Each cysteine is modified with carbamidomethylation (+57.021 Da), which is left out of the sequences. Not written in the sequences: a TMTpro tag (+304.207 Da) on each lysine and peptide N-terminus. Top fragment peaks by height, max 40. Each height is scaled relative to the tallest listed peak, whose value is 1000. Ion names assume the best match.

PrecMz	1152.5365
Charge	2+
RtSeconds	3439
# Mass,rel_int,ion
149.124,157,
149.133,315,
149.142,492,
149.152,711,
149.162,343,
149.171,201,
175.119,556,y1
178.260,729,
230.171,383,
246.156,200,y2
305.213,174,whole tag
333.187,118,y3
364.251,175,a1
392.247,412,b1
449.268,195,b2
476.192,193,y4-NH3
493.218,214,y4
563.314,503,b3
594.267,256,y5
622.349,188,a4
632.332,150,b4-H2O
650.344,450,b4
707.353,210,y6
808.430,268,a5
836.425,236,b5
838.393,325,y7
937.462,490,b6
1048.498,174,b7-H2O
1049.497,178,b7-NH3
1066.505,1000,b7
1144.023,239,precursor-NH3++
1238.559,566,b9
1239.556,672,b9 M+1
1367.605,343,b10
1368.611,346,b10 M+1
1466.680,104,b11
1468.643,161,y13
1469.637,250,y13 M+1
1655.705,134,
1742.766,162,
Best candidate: SGNSWTEGDEVMLTCSAR [very strong, 99%]
Molecular formula: C88[13C]7H151N25[15N]2O35S2 | Calculated monoisotopic mass: 2303.0483 Da | Cleavages seen: 16 of 17 | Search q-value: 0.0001 | Protein match: Basal cell adhesion molecule (Bcam, Q9R069) | Protein positions: 453-470 | Neutral mass: 2303.058 Da

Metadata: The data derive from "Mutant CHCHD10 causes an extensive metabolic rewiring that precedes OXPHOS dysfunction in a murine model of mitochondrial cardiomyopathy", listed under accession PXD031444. The sample originates from Mus musculus. Sample conditions: material: heart. The digestion used trypsin. Recorded with HCD fragmentation (instrument: Orbitrap Fusion Lumos).